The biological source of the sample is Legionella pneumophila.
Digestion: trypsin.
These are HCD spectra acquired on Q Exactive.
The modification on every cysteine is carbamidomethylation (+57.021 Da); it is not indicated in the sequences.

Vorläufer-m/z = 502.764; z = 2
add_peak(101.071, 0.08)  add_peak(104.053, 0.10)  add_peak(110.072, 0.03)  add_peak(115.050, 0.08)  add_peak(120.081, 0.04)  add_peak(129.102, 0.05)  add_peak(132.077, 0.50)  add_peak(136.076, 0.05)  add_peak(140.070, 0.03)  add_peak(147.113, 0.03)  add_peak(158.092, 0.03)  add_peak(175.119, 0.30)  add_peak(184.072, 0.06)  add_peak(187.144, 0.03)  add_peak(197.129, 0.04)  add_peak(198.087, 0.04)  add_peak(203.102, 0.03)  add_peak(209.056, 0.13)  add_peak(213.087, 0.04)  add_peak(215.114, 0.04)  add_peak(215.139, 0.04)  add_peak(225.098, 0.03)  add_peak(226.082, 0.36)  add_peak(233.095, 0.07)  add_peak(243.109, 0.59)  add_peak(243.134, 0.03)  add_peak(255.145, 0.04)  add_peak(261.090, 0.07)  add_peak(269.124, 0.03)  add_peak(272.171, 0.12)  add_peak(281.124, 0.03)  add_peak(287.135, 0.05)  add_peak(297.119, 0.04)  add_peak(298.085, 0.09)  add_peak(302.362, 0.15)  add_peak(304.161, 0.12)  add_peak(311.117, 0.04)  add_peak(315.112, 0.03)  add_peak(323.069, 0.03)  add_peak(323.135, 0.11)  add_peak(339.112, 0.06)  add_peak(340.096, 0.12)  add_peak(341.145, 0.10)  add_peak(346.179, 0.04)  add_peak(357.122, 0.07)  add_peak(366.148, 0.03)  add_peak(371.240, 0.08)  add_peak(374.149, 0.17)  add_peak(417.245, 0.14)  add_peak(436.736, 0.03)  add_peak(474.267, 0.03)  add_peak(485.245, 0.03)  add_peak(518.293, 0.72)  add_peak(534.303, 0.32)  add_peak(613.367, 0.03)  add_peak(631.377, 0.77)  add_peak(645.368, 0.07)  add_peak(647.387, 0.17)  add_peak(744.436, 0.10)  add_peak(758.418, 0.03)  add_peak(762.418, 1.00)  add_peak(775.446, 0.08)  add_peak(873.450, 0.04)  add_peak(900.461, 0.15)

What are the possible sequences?
NQMITIER
Certainty: 0.99
Other possibilities: none close

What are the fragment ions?
immonium Q (101.071) | immonium M (104.053) | y1-NH3 (158.092) | y1 (175.119) | IT-CO internal (187.144) | IT-H2O internal (197.129) | a2 (215.114) | IT internal (215.139) | b2-H2O (225.098) | b2-NH3 (226.082) | b2 (243.109) | IE internal (243.134) | y2-NH3 (287.135) | y2 (304.161) | MIT internal (346.179) | b3-NH3 (357.122) | b3 (374.149) | y3 (417.245) | y7-H2O++ (436.736) | y4 (518.293) | y5-H2O (613.367) | y5 (631.377) | y6 (762.418) | y7-NH3 (873.450)

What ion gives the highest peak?
The signal at m/z 762.418 corresponds to y6, namely the last 6 residues (MITIER), charge 1+.

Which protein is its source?
Type 4 coupling protein DotL (dotL, Q5ZYC6), residues 710 to 717.

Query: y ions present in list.
y1, y2, y3, y4, y5 and y6.